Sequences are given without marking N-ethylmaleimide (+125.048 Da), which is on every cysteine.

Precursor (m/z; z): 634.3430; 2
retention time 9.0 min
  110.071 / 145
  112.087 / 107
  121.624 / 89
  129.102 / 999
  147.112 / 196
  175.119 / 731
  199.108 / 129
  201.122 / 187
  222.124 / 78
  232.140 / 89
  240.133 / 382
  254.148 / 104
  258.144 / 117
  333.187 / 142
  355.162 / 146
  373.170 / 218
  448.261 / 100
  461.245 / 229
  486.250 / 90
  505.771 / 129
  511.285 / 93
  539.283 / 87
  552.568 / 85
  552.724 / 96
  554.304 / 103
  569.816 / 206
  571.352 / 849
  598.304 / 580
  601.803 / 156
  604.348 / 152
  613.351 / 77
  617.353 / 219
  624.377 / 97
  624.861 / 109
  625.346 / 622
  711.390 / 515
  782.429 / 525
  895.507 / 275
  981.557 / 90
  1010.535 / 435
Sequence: EKDLALHQTGR - 0.99
Mods: none; Formula: C53H90N18O18; Calculated mass: 1266.6680 Da; Bonds covered: 10 of 10; Source protein: L-2-hydroxyglutarate dehydrogenase, mitochondrial (L2hgdh, D3ZVS2); Residues: 82-92; Order not shown by the fragments: none
What each peak is:
y1	175.119
y2	232.140
y3	333.187
y4	461.245
y5	598.304
y6	711.390
y7	782.429
y8	895.507
y8 2+	448.261
y9	1010.535
y9 2+	505.771
y10 2+	569.816
b2	258.144
b3	373.170
b4	486.250
b2-H2O	240.133
b3-H2O	355.162
b5-H2O	539.283
imm. H	110.071
imm. R-NH3	112.087

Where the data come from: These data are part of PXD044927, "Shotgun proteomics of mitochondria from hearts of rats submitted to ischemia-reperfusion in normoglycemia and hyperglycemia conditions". Material from Rattus norvegicus was analysed. Sample details: material: cardiac mitochondria; treatment: ex vivo ischemia-reperfusion; medium: hyperglycemic Krebs-Henseleit buffer. The proteins had been digested by trypsin. The instrument in this experiment was Q Exactive HF.